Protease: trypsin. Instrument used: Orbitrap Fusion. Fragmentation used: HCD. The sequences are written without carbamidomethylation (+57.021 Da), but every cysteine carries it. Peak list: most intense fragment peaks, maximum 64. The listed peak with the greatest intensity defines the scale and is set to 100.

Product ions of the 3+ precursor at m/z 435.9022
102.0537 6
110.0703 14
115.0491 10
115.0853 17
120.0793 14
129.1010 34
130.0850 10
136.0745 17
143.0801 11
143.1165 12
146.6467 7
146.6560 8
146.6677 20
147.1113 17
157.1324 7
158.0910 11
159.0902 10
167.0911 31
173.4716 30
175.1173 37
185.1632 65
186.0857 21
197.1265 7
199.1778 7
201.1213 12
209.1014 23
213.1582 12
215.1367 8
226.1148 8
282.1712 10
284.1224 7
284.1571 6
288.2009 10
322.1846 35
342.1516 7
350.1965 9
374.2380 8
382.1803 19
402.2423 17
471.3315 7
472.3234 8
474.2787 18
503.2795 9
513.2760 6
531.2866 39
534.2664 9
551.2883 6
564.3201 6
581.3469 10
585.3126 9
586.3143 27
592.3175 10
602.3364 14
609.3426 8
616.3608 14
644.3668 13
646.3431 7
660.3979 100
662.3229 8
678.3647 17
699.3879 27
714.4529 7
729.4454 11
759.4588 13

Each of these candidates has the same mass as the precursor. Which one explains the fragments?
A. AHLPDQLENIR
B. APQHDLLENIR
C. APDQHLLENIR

AHLPDQLENIR, listed as A. Match counts for b and y ions: 9 for A, 6 for B and 7 for C.

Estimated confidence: near certain
Interpreted peaks: 531.2866: y4, 175.1173: y1, 322.1846: b3, 209.1014: b2, 402.2423: y3, 110.0703: imm. H, 644.3668: y5, 158.0910: y1-NH3, 288.2009: y2, 534.2664: b5, 662.3229: b6, 513.2760: y4-H2O, 102.0537: imm. E